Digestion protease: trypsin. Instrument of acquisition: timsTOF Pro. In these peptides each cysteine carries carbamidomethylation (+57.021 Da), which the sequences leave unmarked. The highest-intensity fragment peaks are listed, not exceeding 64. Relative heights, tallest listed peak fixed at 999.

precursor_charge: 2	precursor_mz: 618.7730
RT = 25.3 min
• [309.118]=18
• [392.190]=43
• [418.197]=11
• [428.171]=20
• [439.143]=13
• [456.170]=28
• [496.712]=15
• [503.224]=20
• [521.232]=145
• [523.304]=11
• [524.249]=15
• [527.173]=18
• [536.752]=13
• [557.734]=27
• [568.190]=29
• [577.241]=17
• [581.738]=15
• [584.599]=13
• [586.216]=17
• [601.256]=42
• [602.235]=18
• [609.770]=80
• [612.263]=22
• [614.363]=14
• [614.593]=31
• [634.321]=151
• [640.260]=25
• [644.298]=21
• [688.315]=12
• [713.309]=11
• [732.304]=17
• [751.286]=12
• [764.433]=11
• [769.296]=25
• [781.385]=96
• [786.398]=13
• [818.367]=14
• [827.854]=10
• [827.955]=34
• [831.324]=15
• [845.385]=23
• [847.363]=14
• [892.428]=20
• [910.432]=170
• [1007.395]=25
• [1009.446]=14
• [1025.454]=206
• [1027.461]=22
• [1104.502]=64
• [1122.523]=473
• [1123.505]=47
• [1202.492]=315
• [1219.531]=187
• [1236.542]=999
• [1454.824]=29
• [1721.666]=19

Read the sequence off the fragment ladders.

Precursor record: m/z 618.7730 | charge 2+ | neutral mass 1235.531 Da.

Here is the y series, read from the C-terminus and starting from water plus a proton (19.018):
y? 392.190: +373.172 = a gap (residues unknown)
y? 521.232: +129.042 = E
y? 634.321: +113.089 = L/I
y? 781.385: +147.064 = F
y? 910.432: +129.047 = E
y? 1025.454: +115.022 = D
y? 1122.523: +97.069 = P
What remains between the final y ion and the whole peptide (MH+)? 114.02 = N

Result: NPDEFLE<gap 373.172>, incomplete where a mass is shown. L = Leu or Ile.

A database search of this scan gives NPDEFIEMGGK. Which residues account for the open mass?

- MGGK: calculated 373.178, observed 373.172
Peptide mass: 1235.549 Da (calculated).

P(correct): 99%
Assignments:
309.118: b3-H2O
392.190: y4
439.143: b4-NH3
456.170: b4
503.224: y5-H2O
521.232: y5
586.216: b5-NH3
609.770: p-H2O++
634.321: y6
781.385: y7
892.428: y8-H2O
910.432: y8
1025.454: y9
1104.502: y10-H2O
1122.523: y10
1236.542: p